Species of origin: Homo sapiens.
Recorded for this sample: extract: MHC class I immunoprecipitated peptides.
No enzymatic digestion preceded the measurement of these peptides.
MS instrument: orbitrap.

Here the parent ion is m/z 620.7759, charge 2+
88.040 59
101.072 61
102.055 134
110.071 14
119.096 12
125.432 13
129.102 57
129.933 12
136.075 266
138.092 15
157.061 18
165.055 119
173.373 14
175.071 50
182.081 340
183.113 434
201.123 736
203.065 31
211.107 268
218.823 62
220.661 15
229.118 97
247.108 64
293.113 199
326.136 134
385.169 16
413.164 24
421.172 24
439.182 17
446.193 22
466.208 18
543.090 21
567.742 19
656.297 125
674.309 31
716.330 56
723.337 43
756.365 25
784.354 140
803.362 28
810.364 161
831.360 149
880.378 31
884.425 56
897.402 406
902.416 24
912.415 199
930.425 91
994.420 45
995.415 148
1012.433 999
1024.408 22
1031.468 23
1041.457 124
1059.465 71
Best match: EVDSSRQQEY, confident
Molecular formula: C50H77N15O22 | Calculated monoisotopic mass: 1239.5368 Da | Mass error: +0.4 ppm | Backbone bonds with an ion: 8 of 9
What each peak is:
182.081	y1
439.182	y3
723.337	y5
810.364	y6
897.402	y7
1012.433	y8
229.118	b2
674.309	b6
930.425	b8
1059.465	b9
293.113	y2-H2O
421.172	y3-H2O
880.378	y7-NH3
994.420	y8-H2O
995.415	y8-NH3
211.107	b2-H2O
326.136	b3-H2O
413.164	b4-H2O
656.297	b6-H2O
784.354	b7-H2O
912.415	b8-H2O
1041.457	b9-H2O
102.055	a1
201.123	a2
1031.468	a9
157.061	internal SS-H2O
175.071	internal SS
203.065	internal DS
88.040	D immonium
101.072	Q immonium
136.075	Y immonium